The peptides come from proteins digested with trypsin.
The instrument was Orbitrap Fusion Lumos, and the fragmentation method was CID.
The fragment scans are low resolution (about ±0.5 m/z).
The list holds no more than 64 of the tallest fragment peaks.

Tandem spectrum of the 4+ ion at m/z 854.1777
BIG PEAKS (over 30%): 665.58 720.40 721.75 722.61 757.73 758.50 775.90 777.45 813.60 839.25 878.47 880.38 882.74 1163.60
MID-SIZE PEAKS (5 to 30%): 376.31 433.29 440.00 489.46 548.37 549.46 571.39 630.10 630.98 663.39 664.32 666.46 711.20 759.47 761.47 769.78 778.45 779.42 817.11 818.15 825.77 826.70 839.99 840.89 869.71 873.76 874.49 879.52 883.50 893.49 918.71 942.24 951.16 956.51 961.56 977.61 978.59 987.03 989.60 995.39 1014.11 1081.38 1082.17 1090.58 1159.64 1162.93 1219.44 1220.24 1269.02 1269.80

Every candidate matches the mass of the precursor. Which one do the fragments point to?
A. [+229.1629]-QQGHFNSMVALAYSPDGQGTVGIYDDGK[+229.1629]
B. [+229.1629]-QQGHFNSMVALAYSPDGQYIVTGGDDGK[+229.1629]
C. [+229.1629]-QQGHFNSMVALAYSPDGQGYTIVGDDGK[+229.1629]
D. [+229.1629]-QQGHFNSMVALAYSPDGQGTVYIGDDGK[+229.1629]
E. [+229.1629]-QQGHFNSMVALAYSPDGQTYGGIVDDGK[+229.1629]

B: [+229.1629]-QQGHFNSMVALAYSPDGQYIVTGGDDGK[+229.1629].

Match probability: 99%
Peaks accounted for:
  376.31 y1
  433.29 y2
  440.00 y7++
  489.46 y8++
  548.37 y3
  549.46 y3 iso1
  630.10 b9++
  663.39 y4
  664.32 y4 iso1
  665.58 b10++
  720.40 y5
  757.73 b12++
  777.45 y6
  778.45 y6 iso1
  817.11 y14-H2O++
  825.77 y14++
  839.25 b13++
  869.71 y15++
  873.76 b14-H2O++
  878.47 y7
  879.52 y7 iso1
  882.74 b14++
  951.16 y16++
  977.61 y8
  978.59 y8 iso1
  1081.38 b18++
  1090.58 y9
  1159.64 b8
  1162.93 b19++
  1219.44 b20++
  1269.02 b21++